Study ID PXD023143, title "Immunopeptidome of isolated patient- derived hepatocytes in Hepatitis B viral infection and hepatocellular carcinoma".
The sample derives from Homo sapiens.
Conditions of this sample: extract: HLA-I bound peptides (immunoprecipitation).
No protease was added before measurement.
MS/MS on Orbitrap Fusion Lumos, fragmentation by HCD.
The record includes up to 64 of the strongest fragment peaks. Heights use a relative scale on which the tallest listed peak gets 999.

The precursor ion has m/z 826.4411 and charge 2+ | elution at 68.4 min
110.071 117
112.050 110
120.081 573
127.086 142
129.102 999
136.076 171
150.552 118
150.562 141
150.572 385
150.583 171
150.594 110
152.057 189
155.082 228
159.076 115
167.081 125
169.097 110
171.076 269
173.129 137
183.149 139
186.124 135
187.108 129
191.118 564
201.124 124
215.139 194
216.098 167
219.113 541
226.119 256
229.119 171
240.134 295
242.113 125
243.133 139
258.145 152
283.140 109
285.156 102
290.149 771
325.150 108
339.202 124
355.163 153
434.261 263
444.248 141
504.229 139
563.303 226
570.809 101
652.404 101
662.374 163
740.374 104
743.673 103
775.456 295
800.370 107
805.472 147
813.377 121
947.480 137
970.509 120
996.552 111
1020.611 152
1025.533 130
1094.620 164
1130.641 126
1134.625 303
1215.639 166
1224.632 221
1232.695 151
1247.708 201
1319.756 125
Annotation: imm F at 120.081 | a2 at 191.118 | y2-18 at 201.124 | b2 at 219.113 | b3 at 290.149 | y4 at 434.261 | internal VEKS at 444.248 | b5-18 at 504.229 | y5 at 563.303 | y6 at 662.374 | y7 at 775.456 | y10 at 1130.641
Match: AFAMTNQILVEKSVT
ID confidence: 99%
Other candidates: nothing close
Formula: C73H122N18O23S
Calculated monoisotopic mass: 1650.8651 Da
Precursor error: +1.5 ppm
Share of listed intensity explained: 31%
Bond coverage: 7 of 14
Organism: Homo sapiens
Precursor neutral mass: 1650.868 Da
Order taken from the database: A1-F2, M4-T5, N6-I8, K12-T15